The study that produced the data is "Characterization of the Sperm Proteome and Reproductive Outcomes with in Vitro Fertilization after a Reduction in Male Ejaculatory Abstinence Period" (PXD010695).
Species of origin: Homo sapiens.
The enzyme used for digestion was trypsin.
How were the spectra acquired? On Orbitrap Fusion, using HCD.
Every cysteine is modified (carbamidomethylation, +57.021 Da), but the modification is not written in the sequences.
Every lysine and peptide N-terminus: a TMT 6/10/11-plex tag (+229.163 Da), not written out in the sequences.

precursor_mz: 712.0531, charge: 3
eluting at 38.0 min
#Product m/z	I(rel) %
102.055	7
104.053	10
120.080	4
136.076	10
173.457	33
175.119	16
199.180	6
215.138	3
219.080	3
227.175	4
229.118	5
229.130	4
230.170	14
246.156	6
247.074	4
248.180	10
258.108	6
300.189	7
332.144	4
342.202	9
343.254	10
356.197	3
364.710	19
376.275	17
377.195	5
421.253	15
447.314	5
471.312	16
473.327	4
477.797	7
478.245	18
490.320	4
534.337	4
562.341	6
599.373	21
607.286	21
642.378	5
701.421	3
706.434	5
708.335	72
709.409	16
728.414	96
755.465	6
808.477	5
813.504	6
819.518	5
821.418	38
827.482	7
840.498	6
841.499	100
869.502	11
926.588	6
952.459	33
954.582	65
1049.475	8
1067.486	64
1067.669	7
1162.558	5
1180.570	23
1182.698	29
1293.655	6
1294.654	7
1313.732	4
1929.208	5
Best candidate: LQQELLIDMLTETMAR, probability 0.99
Chemical formula: C89[13C]4H161N22[15N]O29S2
Matched intensity: 77%
Cleavages seen: 15 of 15
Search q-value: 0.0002
Protein: Sperm annulus positionning complex subunit Chibby3 (CBY3, A6NI87)
Taxon: Homo sapiens
Measured neutral mass: 2133.137 Da
Stretches of unproven order: none
Assigned peaks:
| m/z | ion |
|---|---|
| 102.06 | imm(E) |
| 104.05 | imm(M) |
| 175.12 | y1 |
| 199.18 | int(LL-CO) |
| 215.14 | int(LT) |
| 219.08 | int(DM-CO) |
| 227.18 | int(LL) |
| 229.12 | int(ID) |
| 229.13 | y2-NH3 |
| 230.17 | cleaved tag |
| 246.16 | y2 |
| 247.07 | int(DM) |
| 258.11 | int(QE) |
| 332.14 | int(TET) |
| 342.20 | int(LID) |
| 343.25 | b1 |
| 377.20 | y3 |
| 471.31 | b2 |
| 478.25 | y4 |
| 599.37 | b3 |
| 607.29 | y5 |
| 708.34 | y6 |
| 728.41 | b4 |
| 813.50 | a5 |
| 821.42 | y7 |
| 841.50 | b5 |
| 926.59 | a6 |
| 952.46 | y8 |
| 954.58 | b6 |
| 1049.48 | y9-H2O |
| 1067.49 | y9 |
| 1067.67 | b7 |
| 1162.56 | y10-H2O |
| 1180.57 | y10 |
| 1182.70 | b8 |
| 1293.66 | y11 |
| 1294.65 | y11 M+1 |
| 1313.73 | b9 |